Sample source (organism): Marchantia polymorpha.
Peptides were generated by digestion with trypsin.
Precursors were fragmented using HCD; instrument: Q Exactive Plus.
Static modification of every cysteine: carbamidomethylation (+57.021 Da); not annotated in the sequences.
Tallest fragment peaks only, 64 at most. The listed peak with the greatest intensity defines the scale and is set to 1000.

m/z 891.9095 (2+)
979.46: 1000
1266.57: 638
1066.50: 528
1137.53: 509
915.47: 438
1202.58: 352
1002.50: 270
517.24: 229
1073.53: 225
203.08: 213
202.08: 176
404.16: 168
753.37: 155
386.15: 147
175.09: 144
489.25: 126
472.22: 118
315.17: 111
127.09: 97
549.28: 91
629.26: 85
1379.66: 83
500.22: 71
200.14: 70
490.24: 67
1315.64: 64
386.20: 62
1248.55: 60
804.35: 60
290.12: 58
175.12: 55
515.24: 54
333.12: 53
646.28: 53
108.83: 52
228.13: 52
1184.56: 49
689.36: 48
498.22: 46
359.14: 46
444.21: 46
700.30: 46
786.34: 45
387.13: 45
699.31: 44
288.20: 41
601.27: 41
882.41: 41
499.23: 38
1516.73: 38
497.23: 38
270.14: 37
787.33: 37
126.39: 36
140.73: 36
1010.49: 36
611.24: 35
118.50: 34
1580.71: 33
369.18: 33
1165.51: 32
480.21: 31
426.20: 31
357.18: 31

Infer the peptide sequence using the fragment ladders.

Precursor neutral mass is 1781.804 Da (m/z 891.9095, charge state 2+).

y fragments, read from the C-terminus, starting with one water and one proton (19.018):
y1 175.12: +156.10 = R
y2 288.20: +113.08 = L/I
y4 549.28: +261.08 = maybe C(+57.02) + T, or M(+15.99) + N; order not shown
y6 753.37: +204.09 = maybe F + G; order not shown
y7 882.41: +129.04 = E
y8 979.46: +97.05 = P
y9 1066.50: +87.04 = S
y10 1137.53: +71.03 = A
y11 1266.57: +129.04 = E
y12 1379.66: +113.09 = L/I
Final y -> MH+: 403.15 = a stretch of undetermined residues

Starting from a proton (1.007), the b series reads from the N-terminus:
b2 203.08: +202.07 = maybe A + M, or D + S; order not shown
b3 290.12: +87.04 = S
b4 404.16: +114.04 = N
b5 517.24: +113.08 = L/I
b6 646.28: +129.04 = E
b8 804.35: +158.07 = maybe A + S, or G + T; order not shown

From these steps alone: [gap 202.07]SNLEASPE[gap 204.09][gap 261.08]LR. L = Leu or Ile.

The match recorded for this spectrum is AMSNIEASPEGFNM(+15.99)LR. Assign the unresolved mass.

202.07 = AM (calculated 202.078)
204.09 = GF (calculated 204.090)
261.08 = NM(+15.99) (calculated 261.078)
Whole peptide: calculated 1781.808 Da, measured 1781.804.

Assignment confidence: firm
Peak annotations: 175.09 [a2], 175.12 [y1], 200.14 [int. NI-CO], 202.08 [int. SN], 203.08 [b2], 228.13 [int. NI], 288.20 [y2], 290.12 [b3], 315.17 [int. SNI], 333.12 [int. MSN], 357.18 [int. NIE], 386.15 [b4-H2O], 387.13 [b4-NH3], 404.16 [b4], 444.21 [int. SNIE], 489.25 [a5], 490.24 [y8²⁺], 499.23 [b5-H2O], 500.22 [b5-NH3], 517.24 [b5], 549.28 [y4], 629.26 [b6-NH3], 646.28 [b6], 699.31 [b7-H2O], 700.30 [b7-NH3], 753.37 [y6], 786.34 [b8-H2O], 787.33 [b8-NH3], 804.35 [b8], 882.41 [y7], 915.47 [y8-CH4SO], 979.46 [y8], 1002.50 [y9-CH4SO], 1066.50 [y9], 1073.53 [y10-CH4SO], 1137.53 [y10], 1202.58 [y11-CH4SO], 1266.57 [y11], 1379.66 [y12], 1516.73 [y14-CH4SO]